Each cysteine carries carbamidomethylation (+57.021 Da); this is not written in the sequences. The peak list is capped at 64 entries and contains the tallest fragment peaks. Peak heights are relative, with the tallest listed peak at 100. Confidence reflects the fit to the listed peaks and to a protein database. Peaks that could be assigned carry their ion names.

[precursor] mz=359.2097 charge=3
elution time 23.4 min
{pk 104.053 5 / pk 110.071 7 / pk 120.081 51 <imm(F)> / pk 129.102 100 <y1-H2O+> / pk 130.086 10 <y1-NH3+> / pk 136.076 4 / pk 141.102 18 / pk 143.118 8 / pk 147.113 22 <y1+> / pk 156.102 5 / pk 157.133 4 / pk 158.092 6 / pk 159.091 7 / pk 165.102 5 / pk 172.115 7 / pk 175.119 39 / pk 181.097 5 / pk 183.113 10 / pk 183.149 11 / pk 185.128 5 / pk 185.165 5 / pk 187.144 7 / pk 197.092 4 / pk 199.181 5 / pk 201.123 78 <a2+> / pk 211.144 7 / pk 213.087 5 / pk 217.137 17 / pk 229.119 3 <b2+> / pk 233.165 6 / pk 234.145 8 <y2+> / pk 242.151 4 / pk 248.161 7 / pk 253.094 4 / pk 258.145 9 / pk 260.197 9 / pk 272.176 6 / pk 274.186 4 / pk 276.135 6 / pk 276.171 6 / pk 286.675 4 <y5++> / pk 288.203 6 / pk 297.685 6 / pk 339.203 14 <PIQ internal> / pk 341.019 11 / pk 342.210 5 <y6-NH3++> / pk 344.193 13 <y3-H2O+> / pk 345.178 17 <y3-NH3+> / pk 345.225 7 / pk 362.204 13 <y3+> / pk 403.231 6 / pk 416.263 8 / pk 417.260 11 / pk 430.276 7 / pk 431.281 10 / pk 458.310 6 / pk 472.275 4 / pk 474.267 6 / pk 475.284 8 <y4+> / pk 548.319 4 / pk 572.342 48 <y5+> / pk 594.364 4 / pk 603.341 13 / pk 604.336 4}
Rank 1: DLFKPIQSK
Probability: 99%
Elemental formula: C50H82N12O14; Order not shown by the fragments: D1-L2, F3-K4

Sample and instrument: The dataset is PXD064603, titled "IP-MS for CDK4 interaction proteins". The sample was prepared from Homo sapiens. Sample conditions: strain: HEK-293T; material: cells; genotype: Flag-CDK4 overexpression; treatment: anti-Flag immunoprecipitation; time: 48 h after transfection; extract: Flag M2-agarose pull-down, SDS-PAGE. Proteins were proteolysed with trypsin. Precursors were fragmented using HCD; instrument: Orbitrap Fusion Lumos.